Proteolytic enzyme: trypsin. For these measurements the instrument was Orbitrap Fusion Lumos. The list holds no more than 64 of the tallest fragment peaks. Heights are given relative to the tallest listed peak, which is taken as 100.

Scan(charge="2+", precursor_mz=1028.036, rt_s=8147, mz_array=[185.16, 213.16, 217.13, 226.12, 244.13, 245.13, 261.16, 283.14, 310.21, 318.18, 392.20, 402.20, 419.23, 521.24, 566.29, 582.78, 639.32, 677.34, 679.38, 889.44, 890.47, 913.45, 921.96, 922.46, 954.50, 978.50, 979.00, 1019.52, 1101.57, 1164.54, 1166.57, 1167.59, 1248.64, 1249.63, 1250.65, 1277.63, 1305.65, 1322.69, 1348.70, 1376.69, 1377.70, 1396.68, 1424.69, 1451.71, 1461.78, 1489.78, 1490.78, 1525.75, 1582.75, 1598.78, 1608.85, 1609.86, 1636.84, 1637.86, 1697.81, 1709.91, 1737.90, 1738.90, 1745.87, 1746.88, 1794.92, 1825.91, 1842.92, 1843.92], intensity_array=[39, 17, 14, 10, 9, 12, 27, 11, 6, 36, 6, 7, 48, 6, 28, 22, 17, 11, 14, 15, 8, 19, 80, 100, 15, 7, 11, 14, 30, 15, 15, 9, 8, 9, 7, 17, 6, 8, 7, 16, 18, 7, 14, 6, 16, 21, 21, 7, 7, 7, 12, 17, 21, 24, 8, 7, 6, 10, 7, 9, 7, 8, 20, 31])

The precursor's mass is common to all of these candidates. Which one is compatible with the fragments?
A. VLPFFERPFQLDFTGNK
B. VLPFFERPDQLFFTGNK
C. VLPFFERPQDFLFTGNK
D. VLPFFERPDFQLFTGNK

Option D: VLPFFERPDFQLFTGNK. Count of matched b and y ions: 19 for A, 20 for B, 20 for C and 22 for D.

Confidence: near certain, 99%
Fragment matches: a2 (185.16), b2 (213.16), int PF-CO (217.13), y2-NH3 (244.13), int PF (245.13), y2 (261.16), b3 (310.21), y3 (318.18), int PFF (392.20), y4-NH3 (402.20), y4 (419.23), int PFFE (521.24), y5 (566.29), int PFFER (677.34), y6 (679.38), b15-NH3++ (889.44), y15-NH3++ (913.45), y15++ (921.96), y15++ isotope (922.46), y8 (954.50), y16++ (978.50), y16++ isotope (979.00), p-NH3++ (1019.52), b9 (1101.57), y10 (1166.57), b10 (1248.64), y11 (1322.69), a11 (1348.70), b11 (1376.69), b11 isotope (1377.70), a12 (1461.78), b12 (1489.78), b12 isotope (1490.78), y13 (1598.78), a13 (1608.85), a13 isotope (1609.86), b13 (1636.84), b13 isotope (1637.86), a14 (1709.91), b14 (1737.90), b14 isotope (1738.90), y14 (1745.87), y14 isotope (1746.88), b15 (1794.92), y15 (1842.92), y15 isotope (1843.92)